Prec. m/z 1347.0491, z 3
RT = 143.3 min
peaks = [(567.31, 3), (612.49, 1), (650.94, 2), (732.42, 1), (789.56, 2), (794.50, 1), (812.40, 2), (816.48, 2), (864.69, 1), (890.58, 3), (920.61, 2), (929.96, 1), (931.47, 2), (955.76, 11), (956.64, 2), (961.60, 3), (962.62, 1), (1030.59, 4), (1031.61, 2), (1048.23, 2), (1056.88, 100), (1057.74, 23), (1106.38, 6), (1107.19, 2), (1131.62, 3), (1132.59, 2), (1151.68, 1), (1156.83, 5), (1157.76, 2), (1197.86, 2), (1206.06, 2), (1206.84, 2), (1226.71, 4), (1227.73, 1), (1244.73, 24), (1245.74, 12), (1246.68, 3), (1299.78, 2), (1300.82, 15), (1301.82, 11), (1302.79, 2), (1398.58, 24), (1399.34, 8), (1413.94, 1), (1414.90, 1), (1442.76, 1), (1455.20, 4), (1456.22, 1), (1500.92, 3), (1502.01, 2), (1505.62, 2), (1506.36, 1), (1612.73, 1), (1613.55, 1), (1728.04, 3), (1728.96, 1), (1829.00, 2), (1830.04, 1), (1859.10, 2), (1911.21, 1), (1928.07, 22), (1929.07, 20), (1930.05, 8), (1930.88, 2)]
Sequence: (+229.16)-GEETGIDVTLPTGEVTVPGVSGDVSLPEIATGGLEGK(+229.16)
Estimated probability: 99%
Alternative assignments: none in contention
Modified residues: a TMT 6/10/11-plex tag on the N-terminus and a TMT 6/10/11-plex tag on K37 | Monoisotopic mass: 4038.1302 Da | Precursor error: -1.2 ppm | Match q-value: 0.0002 | From protein: Neuroblast differentiation-associated protein AHNAK (AHNAK, Q09666) | Position in protein: 446-482 | Neutral mass: 4038.125 Da | Stretches of unproven order: G1-I6, D7-V8, P11-V15, P18-V24, S25-L26, P27-I29, T31-K37
Peaks accounted for: y7+ 890.58, y8+ +A 961.60, y11+ +PEI 1300.82, y11++ 650.94, y13+ +SL 1500.92, y20++ 1056.88, y21++ +V 1106.38, y22++ +T 1156.83, y27++ 1398.58, y29++ +TL 1505.62, b6+ 816.48, b8+ +DV 1030.59, b9+ +T 1131.62, b10+ +L 1244.73, b15+ 1728.04, b17+ +TV 1928.07, b10-H2O+ 1226.71, b17-H2O++ 955.76, y8+ 13C 962.62, b8+ 13C 1031.61, b9+ 13C 1132.59, b10-H2O+ 13C 1227.73, b10+ 13C 1245.74, y11+ 13C 1301.82, y13+ 13C 1502.01, b15+ 13C 1728.96, b17+ 13C 1929.07

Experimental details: Sample organism: Homo sapiens. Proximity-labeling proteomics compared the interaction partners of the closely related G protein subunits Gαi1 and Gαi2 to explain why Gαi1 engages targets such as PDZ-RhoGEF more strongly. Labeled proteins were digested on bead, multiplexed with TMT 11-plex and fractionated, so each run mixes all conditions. On-bead tryptic digestion of proximity-labeled proteins, TMT 11-plex labeling, high-pH reversed-phase fractionation into eight fractions; nanoLC C18 50 cm, Orbitrap Fusion with multinotch SPS-MS3 quantitation. The peptides result from digestion with trypsin. MS instrument: Orbitrap Fusion | fragmentation: CID. Fragment m/z values are accurate only to about 0.5.